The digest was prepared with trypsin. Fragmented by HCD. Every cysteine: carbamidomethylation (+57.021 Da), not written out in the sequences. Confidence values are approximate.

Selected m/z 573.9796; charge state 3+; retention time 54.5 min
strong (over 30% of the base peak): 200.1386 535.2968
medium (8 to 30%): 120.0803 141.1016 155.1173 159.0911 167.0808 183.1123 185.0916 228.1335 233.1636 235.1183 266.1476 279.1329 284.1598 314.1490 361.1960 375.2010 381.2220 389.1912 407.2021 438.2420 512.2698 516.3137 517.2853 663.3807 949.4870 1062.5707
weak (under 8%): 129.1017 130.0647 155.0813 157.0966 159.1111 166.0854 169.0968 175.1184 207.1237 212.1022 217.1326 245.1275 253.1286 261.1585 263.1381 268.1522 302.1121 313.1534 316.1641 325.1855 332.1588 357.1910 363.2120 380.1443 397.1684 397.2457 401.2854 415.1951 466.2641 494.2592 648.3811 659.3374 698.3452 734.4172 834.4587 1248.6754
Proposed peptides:
- NIFPSVLDWIPGPHK 0.99
Mods: none
Elemental formula: C83H122N20O20
Monoisotopic mass: 1718.9144 Da
Neutral mass: 1718.917 Da
Labelled peaks:
mz,ion
120.0803,Imm-F
129.1017,y1-H2O
155.0813,int. PG
157.0966,int. PS-CO
159.0911,Imm-W
167.0808,int. PS-H2O
185.0916,int. PS
200.1386,a2
207.1237,int. PH-CO
217.1326,int. FP-CO
228.1335,b2
233.1636,int. IF-CO
235.1183,int. PH
245.1275,int. FP
261.1585,int. IF
266.1476,int. PSV-H2O
268.1522,y5^2
284.1598,int. PSV
302.1121,int. DW
314.1490,int. FPS-H2O
332.1588,int. FPS
357.1910,b3-H2O
363.2120,y3-H2O
375.2010,b3
381.2220,y3
389.1912,int. PGPH
397.2457,int. PSVL
415.1951,int. LDW
438.2420,y4
512.2698,int. PSVLD
535.2968,y5
648.3811,y6
698.3452,int. PSVLDW
834.4587,y7
949.4870,y8
1062.5707,y9
1248.6754,y11